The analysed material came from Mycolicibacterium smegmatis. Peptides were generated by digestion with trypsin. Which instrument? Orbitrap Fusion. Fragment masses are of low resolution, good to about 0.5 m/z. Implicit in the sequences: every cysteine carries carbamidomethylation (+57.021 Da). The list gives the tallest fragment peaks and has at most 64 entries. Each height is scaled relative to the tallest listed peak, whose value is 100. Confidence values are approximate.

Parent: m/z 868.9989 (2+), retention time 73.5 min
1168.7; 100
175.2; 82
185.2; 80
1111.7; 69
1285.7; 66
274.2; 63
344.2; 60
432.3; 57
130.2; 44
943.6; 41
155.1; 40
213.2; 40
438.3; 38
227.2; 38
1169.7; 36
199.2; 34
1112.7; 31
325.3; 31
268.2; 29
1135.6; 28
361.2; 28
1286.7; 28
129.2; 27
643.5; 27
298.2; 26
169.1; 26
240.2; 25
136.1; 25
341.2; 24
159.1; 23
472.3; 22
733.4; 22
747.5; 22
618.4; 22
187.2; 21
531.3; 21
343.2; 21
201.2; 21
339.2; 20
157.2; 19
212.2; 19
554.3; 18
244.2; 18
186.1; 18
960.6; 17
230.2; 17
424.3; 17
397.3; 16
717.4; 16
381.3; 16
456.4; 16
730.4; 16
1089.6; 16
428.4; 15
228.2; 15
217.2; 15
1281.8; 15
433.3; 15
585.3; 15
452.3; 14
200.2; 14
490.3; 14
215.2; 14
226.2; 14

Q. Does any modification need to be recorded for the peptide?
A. The answer is no.

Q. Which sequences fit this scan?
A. LLAGTIGPAPVSTAVDVR
Match confidence: 99%
Not ruled out: none found

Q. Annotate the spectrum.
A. 1168.7 y12+ | 175.2 y1+ | 1111.7 y11+ | 274.2 y2+ | 943.6 y9+ | 438.3 b5-H2O+ | 227.2 b2+ | 1169.7 y12+ isotope | 199.2 a2+ | 1112.7 y11+ isotope | 298.2 b3+ | 472.3 y9++ | 747.5 y7+ | 157.2 y1-H2O+ | 456.4 b5+ | 730.4 y7-NH3+ | 428.4 a5+ | 1281.8 y13+

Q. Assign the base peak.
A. The ion y12+ accounts for m/z 1168.7: the last 12 residues (GPAPVSTAVDVR), charge 1+.